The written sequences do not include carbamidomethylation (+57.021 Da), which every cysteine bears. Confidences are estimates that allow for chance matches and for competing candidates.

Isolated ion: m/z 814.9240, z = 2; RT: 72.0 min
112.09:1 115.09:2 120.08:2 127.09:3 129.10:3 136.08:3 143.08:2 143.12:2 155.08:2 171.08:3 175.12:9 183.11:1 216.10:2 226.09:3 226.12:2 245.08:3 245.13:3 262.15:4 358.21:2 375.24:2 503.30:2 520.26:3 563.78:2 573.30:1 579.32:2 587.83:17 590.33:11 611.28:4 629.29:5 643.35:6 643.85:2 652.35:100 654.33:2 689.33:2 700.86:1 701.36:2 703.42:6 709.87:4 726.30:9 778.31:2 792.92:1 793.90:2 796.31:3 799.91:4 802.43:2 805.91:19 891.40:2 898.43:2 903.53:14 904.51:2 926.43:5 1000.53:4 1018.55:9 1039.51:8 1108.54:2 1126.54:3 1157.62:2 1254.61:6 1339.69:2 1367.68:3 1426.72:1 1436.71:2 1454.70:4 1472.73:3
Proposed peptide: [Gln->pyro-Glu]-QVDERDSLISQLSR
Chance of being right: 99%
Modifications: cyclisation to pyroglutamate on the N-terminus
Formula: C67H113N21O26
Mass error: +10.4 ppm
Bond coverage: 11 of 13
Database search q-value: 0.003
Protein: Myosin-4-like (LOC110075059, A0ABM5FM93)
Organism: Pogona vitticeps
Observed mass: 1627.833 Da
Interpreted peaks:
175.12 y1
262.15 y2
375.24 y3
503.30 y4
590.33 y5
703.42 y6
903.53 y8
1018.55 y9
587.83 y10++
652.35 y11++
709.87 y12++
611.28 b5
726.30 b6
926.43 b8
1039.51 b9
520.26 b9++
1126.54 b10
563.78 b10++
1254.61 b11
1367.68 b12
1454.70 b13
245.13 y2-NH3
358.21 y3-NH3
573.30 y5-NH3
1000.53 y9-H2O
1157.62 y10-NH3
579.32 y10-NH3++
643.35 y11-H2O++
643.85 y11-NH3++
700.86 y12-H2O++
701.36 y12-NH3++
796.31 b7-NH3
1108.54 b10-H2O
1436.71 b13-H2O
183.11 a2
898.43 a8
1339.69 a12
1426.72 a13
805.91 parent-H2O++
216.10 internal SQ
245.08 internal DE
112.09 R-NH3 immonium

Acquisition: Species in the dataset: Anolis carolinensis and Pogona vitticeps. Experimental condition: material: back skin. The protease used was trypsin. The spectra come from Orbitrap Exploris 480, and fragmentation was by HCD.